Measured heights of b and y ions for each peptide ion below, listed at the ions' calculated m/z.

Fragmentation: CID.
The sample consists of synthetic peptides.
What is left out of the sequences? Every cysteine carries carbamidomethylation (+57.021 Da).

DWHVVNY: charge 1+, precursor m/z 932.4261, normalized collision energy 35
439.172 59 b3
494.261 3 y4
538.241 100 b4
631.320 22 y5
637.309 87 b5
751.352 62 b6
817.399 18 y6

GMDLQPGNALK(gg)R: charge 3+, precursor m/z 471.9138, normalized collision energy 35
189.069 6 b2
301.193 1 y4^2
304.096 4 b3
358.214 1 y5^2
417.180 6 b4
435.251 36 y7^2
499.281 7 y8^2
530.341 2 y3
545.239 7 b5
555.823 8 y9^2
601.378 2 y4
613.336 100 y10^2
869.495 4 y7

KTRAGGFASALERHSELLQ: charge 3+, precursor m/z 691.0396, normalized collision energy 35
260.160 4 y2
373.245 2 y3
441.743 1 y7^2
474.257 3 b10^2
502.287 2 y4
530.799 3 b11^2
562.807 2 y9^2
571.331 2 b6
589.319 3 y5
595.320 16 b12^2
598.325 4 y10^2
641.841 2 y11^2
673.370 22 b13^2
677.360 10 y12^2
726.378 3 y6
741.900 4 b14^2
750.894 3 y13^2
779.405 2 y14^2
785.416 5 b15^2
789.437 1 b8
843.434 3 y16^2
849.937 23 b16^2
876.469 1 b9
882.479 2 y7
906.479 43 b17^2
921.484 1 y17^2
963.021 100 b18^2
972.008 8 y18^2
1011.522 2 y8
1124.606 1 y9

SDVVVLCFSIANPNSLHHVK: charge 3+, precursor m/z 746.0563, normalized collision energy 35
302.135 20 b3
383.240 2 y3
401.203 11 b4
466.259 3 y8^2
500.271 16 b5
523.281 4 y9^2
558.799 7 y10^2
613.356 11 b6
615.341 8 y11^2
633.383 4 y5
658.857 13 y12^2
720.415 4 y6
732.391 19 y13^2
773.386 4 b7
812.407 53 y14^2
834.458 1 y7
868.949 87 y15^2
918.483 100 y16^2
920.455 6 b8
927.464 3 b17^2
931.511 2 y8
968.017 48 y17^2
995.994 2 b18^2
1007.487 3 b9
1017.551 15 y18^2
1045.554 3 y9
1191.608 5 b11

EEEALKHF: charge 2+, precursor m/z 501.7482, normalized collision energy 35
166.086 27 y1
259.092 9 b2
272.666 2 y4^2
303.145 32 y2
308.184 5 y5^2
350.679 2 b6^2
372.706 18 y6^2
388.135 6 b3
419.209 100 b7^2
431.240 38 y3
437.227 17 y7^2
459.172 6 b4
544.324 25 y4
572.256 10 b5
615.361 22 y5
700.351 2 b6
744.404 33 y6
837.410 19 b7
873.446 2 y7

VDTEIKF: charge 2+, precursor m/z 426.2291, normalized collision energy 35
166.086 59 y1
215.103 48 b2
294.181 14 y2
316.150 7 b3
319.181 7 y5^2
343.690 28 b6^2
376.695 7 y6^2
407.265 21 y3
445.193 10 b4
536.308 14 y4
558.277 41 b5
637.356 100 y5
686.372 52 b6
752.383 17 y6

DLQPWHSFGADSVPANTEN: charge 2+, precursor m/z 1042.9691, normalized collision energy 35
363.151 1 y3
477.194 3 y4
627.781 17 b11^2
645.284 61 y6
744.352 2 y7
777.368 2 b6
804.876 1 b15^2
831.384 2 y8
861.897 4 b16^2
864.400 12 b7
912.421 6 b17^2
928.914 4 y17^2
946.411 2 y9
976.942 18 b18^2
985.456 7 y18^2
1011.468 10 b8
1017.448 1 y10
1068.490 2 b9
1074.470 3 y11
1139.527 3 b10
1221.538 1 y12
1254.554 4 b11
1308.570 2 y13
1341.586 3 b12
1440.654 100 b13
1445.629 2 y14
1608.744 5 b15
1722.787 2 b16
1728.761 2 y16

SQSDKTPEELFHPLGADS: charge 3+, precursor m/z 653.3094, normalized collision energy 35
216.098 1 b2
221.077 5 y2
349.135 1 y4
418.157 1 b4
437.201 1 b8^2
478.745 2 y9^2
501.722 6 b9^2
543.267 2 y10^2
546.252 2 b5
558.264 11 b10^2
559.272 6 y6
607.788 2 y11^2
631.799 6 b11^2
647.299 2 b6
696.331 5 y7
700.328 13 b12^2
805.396 20 b14^2
828.399 3 y15^2
833.907 12 b15^2
843.400 9 y8
869.426 100 b16^2
871.915 8 y16^2
873.395 4 b8
926.939 91 b17^2
956.484 2 y9
1002.437 3 b9

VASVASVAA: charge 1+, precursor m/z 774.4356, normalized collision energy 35
418.230 3 y5
428.250 13 b5
515.282 13 b6
517.298 5 y6
604.330 8 y7
614.351 100 b7
685.388 46 b8